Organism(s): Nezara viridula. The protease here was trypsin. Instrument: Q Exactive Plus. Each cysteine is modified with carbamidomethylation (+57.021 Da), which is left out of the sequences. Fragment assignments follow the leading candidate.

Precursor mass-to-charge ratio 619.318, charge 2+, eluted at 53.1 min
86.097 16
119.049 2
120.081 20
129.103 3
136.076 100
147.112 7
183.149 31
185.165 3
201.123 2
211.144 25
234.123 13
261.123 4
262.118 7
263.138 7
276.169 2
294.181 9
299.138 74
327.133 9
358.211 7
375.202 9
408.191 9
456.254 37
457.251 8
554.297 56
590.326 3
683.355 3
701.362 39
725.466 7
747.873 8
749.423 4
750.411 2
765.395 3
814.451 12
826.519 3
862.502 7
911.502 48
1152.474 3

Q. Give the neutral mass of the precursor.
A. From (m/z − 1.00728) × 2 we get 1236.621 Da.

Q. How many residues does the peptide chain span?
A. 9 residues long.

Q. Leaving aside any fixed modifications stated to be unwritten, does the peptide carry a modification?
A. No, nothing to report.

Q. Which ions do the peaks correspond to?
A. 86.097 is immonium L/I; 120.081 is immonium F; 129.103 is y1-H2O; 136.076 is immonium Y; 147.112 is y1; 183.149 is internal PL-CO; 211.144 is internal PL; 261.123 is internal YP; 276.169 is y2-H2O; 294.181 is y2; 299.138 is a2; 327.133 is b2; 358.211 is internal PLF; 408.191 is internal FPY; 456.254 is y7^2+; 554.297 is y4; 701.362 is y5; 765.395 is internal PLFPYF; 814.451 is y6; 911.502 is y7

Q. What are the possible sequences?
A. YYPLFPYFK 99%